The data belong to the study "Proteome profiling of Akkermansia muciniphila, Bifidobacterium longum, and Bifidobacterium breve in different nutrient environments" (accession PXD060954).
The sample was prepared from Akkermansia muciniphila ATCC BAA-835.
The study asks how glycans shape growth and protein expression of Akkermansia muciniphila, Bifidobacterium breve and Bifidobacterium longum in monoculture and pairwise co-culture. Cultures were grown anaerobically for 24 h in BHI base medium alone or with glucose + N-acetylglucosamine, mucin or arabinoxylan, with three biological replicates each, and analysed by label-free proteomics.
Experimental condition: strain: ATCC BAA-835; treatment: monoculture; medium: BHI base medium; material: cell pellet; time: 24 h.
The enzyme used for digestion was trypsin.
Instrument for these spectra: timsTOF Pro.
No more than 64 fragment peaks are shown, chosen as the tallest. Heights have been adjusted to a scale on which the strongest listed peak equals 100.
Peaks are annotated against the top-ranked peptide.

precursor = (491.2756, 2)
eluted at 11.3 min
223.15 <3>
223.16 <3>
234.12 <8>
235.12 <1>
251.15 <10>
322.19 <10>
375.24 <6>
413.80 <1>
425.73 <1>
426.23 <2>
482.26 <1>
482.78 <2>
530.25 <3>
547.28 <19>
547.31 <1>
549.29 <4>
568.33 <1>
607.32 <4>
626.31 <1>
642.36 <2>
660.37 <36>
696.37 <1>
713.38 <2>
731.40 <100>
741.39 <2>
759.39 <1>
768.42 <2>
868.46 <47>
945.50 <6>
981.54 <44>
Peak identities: a2 = 223.16 | b2 = 251.15 | b3 = 322.19 | y3 = 375.24 | y8-H2O++ = 425.73 | y8-NH3++ = 426.23 | parent-H2O++ = 482.26 | y5-NH3 = 530.25 | y5 = 547.28 | b6 = 607.32 | y6-H2O = 642.36 | y6 = 660.37 | y7-H2O = 713.38 | y7 = 731.40 | y8 = 868.46 | parent = 981.54
First choice: LHAIGDLSR 99%
Intensity explained: 89%; Protein match: Isoprenyl transferase (Amuc_1193, B2URD3); Protein positions: 99-107; Protein's organism: Akkermansia muciniphila; Measured neutral mass: 980.537 Da